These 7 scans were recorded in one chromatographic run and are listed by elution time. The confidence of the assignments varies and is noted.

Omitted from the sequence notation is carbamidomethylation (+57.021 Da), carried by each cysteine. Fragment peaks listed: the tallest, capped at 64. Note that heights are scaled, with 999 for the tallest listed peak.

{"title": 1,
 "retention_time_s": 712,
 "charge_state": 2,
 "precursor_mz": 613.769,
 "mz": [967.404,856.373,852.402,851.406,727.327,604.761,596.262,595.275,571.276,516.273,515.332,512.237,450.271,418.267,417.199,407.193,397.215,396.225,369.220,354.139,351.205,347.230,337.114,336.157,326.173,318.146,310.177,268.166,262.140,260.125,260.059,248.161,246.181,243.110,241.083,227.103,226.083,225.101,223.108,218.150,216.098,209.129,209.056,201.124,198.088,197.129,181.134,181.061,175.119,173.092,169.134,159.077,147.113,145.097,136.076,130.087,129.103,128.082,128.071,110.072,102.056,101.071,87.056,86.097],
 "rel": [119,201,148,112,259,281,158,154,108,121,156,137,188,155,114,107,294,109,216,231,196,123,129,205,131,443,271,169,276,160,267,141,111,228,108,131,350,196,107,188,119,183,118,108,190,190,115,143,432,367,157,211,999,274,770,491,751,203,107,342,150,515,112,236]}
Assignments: imm N (87.06), a(1) (101.07), imm E (102.06), y(1)-H2O (129.10), y(1)-NH3 (130.09), imm Y (136.08), y(1) (147.11), b(2)-H2O (225.10), b(2)-NH3 (226.08), b(2) (243.11), y(2) (310.18), b(3)-NH3 (354.14), y(4) (512.24), y(5)-H2O (595.28), y(5)-NH3 (596.26), prec-H2O^2+ (604.76), y(6) (727.33), y(7) (856.37), y(8)-NH3 (967.40)
Best candidate: QNQENTDSYK 0.98
Chemical formula: C49H75N15O22 | Monoisotopic mass: 1225.5211 Da | Backbone bonds with an ion: 6 of 9

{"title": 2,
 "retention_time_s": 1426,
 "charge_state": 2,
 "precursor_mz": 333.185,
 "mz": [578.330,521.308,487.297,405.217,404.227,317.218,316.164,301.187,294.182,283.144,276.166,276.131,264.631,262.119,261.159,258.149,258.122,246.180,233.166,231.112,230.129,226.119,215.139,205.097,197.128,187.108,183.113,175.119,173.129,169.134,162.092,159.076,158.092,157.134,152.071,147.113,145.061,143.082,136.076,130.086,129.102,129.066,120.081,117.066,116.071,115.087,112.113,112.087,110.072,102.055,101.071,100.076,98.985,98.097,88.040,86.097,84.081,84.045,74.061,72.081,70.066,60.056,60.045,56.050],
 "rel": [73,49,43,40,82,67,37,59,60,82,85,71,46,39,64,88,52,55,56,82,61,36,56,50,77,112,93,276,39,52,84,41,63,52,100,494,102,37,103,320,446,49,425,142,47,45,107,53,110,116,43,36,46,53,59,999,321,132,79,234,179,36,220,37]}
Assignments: a(1) (60.05), imm V (72.08), imm K-NH3 (84.08), a(2) (117.07), imm F (120.08), y(1)-H2O (129.10), y(1)-NH3 (130.09), b(2) (145.06), y(1) (147.11), y(2) (246.18), y(5)^2+ (261.16), int GGF (262.12), y(3) (317.22), y(5) (521.31), y(6) (578.33)
Best candidate: SGGFAVK 0.80

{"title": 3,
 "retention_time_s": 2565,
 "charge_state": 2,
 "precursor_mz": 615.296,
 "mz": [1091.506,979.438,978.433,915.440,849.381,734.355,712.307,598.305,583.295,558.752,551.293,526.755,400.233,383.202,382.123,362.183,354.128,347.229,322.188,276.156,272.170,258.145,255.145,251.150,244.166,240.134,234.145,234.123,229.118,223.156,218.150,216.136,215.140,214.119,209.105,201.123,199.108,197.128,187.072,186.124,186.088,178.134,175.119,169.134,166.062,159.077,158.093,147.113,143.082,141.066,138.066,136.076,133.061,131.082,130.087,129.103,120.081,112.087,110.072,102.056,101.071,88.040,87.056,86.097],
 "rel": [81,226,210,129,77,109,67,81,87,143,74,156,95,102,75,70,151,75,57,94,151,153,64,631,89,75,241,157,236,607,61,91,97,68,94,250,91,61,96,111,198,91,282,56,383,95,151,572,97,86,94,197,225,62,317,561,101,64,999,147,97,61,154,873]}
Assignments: imm L/I (86.10), imm D (88.04), imm Q (101.07), imm E (102.06), imm H (110.07), y(1)-H2O (129.10), y(1)-NH3 (130.09), y(1) (147.11), int DI-CO (201.12), int HA (209.11), a(2) (223.16), int DI (229.12), b(2) (251.15), y(2)-H2O (258.15), y(2) (276.16), b(3) (322.19), y(9)-CH4SO^2+ (526.76), y(9)^2+ (558.75), prec-CH4SO^2+ (583.30), b(6) (712.31), y(8)-CH4SO (915.44), y(8) (979.44)
Best candidate: IHAQM[Oxidation]DIEEK 0.85
Chemical formula: C51H84N14O19S | Monoisotopic mass: 1228.5758 Da | Backbone bonds with an ion: 6 of 9

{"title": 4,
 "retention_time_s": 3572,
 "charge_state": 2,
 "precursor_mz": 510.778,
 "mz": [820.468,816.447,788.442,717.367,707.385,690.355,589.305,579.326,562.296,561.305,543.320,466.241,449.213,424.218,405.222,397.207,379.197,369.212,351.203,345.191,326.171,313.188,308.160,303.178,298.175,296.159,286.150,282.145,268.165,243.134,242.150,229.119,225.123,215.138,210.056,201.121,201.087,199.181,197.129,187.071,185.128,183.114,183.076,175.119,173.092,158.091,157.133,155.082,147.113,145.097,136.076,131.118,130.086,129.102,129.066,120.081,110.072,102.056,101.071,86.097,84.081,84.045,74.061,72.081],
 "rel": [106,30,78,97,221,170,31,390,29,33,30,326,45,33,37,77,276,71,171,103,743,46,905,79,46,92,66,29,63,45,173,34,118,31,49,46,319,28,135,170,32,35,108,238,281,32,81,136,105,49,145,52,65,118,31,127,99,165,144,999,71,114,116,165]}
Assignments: imm E-H2O (84.05), imm L/I (86.10), imm Q (101.07), a(1) (102.06), imm Y (136.08), int AL-CO (157.13), y(1)-NH3 (158.09), a(2) (173.09), y(1) (175.12), b(2)-H2O (183.08), int AL (185.13), b(2) (201.09), int LQ (242.15), y(2)-NH3 (286.15), b(3)-H2O (296.16), y(2) (303.18), int ALQ (313.19), b(4)-H2O (424.22), y(3)-NH3 (449.21), y(3) (466.24), y(4)-NH3 (562.30), y(4) (579.33), y(5)-NH3 (690.36), y(5) (707.39), y(6) (820.47)
Best candidate: EALQIYQR 0.98
Chemical formula: C45H73N13O14 | Monoisotopic mass: 1019.5400 Da | Backbone bonds with an ion: 6 of 7

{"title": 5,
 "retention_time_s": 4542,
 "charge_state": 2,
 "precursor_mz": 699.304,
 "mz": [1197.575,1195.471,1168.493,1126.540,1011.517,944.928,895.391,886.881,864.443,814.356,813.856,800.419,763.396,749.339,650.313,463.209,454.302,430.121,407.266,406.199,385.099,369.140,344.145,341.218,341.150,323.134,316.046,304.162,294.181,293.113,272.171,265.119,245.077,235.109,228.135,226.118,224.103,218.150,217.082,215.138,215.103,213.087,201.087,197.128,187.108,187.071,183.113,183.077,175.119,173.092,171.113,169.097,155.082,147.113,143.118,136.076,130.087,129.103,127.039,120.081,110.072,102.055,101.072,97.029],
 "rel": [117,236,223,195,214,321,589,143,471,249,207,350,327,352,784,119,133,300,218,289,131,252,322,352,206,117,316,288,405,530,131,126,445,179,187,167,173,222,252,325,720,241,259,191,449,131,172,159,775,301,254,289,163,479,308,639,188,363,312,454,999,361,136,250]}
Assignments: none
Best candidate: not identified

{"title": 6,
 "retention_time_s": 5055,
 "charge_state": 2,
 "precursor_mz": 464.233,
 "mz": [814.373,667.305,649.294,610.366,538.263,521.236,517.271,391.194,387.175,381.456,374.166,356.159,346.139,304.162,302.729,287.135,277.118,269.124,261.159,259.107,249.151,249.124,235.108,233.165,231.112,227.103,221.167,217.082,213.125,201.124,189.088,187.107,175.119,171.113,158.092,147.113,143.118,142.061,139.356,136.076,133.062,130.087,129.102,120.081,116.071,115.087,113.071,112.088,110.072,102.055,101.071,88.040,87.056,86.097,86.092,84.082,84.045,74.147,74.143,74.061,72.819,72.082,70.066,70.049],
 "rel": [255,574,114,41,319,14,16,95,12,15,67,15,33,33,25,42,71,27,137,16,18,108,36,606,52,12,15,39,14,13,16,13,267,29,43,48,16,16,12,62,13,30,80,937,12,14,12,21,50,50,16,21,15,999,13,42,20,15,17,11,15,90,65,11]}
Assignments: imm E-H2O (84.05), imm L/I (86.10), imm E (102.06), imm R-NH3 (112.09), imm F (120.08), y(1)-NH3 (158.09), y(1) (175.12), int SE-CO (189.09), int SE (217.08), a(2) (233.17), int FS (235.11), int FE-CO (249.12), int FE-H2O (259.11), b(2) (261.16), int FE (277.12), y(2)-NH3 (287.14), y(2) (304.16), y(3)-NH3 (374.17), y(3) (391.19), y(4)-NH3 (521.24), y(4) (538.26), y(5)-H2O (649.29), y(5) (667.31), y(6) (814.37)
Best candidate: LFEFSER 0.95
Chemical formula: C43H62N10O13 | Monoisotopic mass: 926.4498 Da | Backbone bonds with an ion: 6 of 6

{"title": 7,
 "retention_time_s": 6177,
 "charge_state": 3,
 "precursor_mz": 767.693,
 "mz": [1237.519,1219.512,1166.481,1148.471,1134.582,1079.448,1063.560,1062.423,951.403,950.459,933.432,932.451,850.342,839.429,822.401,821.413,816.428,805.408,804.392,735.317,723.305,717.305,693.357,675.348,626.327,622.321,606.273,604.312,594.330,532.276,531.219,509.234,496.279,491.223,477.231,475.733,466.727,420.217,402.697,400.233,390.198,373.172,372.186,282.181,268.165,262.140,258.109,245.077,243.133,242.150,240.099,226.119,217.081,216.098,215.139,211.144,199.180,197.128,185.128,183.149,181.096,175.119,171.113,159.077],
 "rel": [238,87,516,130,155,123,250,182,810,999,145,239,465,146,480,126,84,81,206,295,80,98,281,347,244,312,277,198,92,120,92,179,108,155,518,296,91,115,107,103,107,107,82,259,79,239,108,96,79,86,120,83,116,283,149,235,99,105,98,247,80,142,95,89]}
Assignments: none
Best candidate: unknown

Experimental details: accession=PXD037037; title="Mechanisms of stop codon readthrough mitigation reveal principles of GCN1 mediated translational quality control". Species in the dataset: Caenorhabditis elegans and Homo sapiens. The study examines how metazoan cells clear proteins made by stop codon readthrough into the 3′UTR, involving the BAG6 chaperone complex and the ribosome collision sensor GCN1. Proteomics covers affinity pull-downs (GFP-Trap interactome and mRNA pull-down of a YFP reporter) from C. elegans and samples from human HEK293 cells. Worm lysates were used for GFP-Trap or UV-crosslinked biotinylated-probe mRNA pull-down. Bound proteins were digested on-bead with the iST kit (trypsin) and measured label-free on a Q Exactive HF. Digestion: trypsin. Setup: Q Exactive HF, HCD.